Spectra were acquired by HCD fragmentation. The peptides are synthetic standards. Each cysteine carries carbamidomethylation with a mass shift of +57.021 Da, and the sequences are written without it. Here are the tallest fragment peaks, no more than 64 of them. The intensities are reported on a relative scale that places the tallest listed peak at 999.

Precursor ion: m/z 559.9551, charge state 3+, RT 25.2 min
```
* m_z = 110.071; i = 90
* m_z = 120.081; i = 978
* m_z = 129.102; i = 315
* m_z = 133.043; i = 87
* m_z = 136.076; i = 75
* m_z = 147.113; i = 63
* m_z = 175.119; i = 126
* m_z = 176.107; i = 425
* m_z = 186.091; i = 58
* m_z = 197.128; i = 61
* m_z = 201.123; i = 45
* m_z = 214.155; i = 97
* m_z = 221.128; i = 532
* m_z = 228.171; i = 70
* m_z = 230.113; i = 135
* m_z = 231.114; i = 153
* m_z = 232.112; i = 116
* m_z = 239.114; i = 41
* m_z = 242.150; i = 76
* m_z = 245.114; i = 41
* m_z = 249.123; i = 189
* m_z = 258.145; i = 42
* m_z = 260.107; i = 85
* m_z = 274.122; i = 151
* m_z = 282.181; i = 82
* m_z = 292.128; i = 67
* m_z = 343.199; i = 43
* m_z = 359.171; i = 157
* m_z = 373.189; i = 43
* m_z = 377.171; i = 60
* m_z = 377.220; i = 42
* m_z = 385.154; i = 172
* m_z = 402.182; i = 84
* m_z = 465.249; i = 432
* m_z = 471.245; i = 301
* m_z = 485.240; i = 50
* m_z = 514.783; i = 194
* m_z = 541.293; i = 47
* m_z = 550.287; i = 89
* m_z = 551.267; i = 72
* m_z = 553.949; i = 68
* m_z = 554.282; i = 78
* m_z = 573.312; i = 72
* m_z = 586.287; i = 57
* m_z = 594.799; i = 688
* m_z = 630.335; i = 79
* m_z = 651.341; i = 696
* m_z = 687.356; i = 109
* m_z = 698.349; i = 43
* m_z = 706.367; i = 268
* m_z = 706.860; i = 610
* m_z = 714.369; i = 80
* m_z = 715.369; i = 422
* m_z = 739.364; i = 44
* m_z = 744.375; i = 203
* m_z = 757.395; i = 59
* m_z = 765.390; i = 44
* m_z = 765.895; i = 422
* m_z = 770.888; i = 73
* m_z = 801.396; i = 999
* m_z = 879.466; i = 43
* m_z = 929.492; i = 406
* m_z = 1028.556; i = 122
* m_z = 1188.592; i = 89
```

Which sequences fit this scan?
FTQLCVKGGGGGGNGIR
Probability: 99%
Other possibilities: nothing close

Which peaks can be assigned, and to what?
801.396 → y10
120.081 → immonium F
651.341 → y14(2+)
594.799 → y13(2+)
706.860 → y15-NH3(2+)
221.128 → a2
465.249 → y11(2+)
715.369 → y15(2+)
765.895 → y16(2+)
929.492 → y11
744.375 → y9
514.783 → y12(2+)
249.123 → b2
359.171 → b3-H2O
231.114 → b2-H2O
274.122 → internal-LC
230.113 → internal-TQ
175.119 → y1
1028.556 → y12
232.112 → internal-CV-CO
687.356 → y8
214.155 → internal-QL-CO
1188.592 → y13
133.043 → immonium C(cam)
260.107 → internal-CV
402.182 → internal-QLC
630.335 → y7
554.282 → precursor-NH3(3+)
242.150 → internal-QL
573.312 → y6
228.171 → internal-VK
553.949 → precursor-H2O(3+)
586.287 → y13-NH3(2+)
343.199 → internal-TQL
373.189 → internal-LCV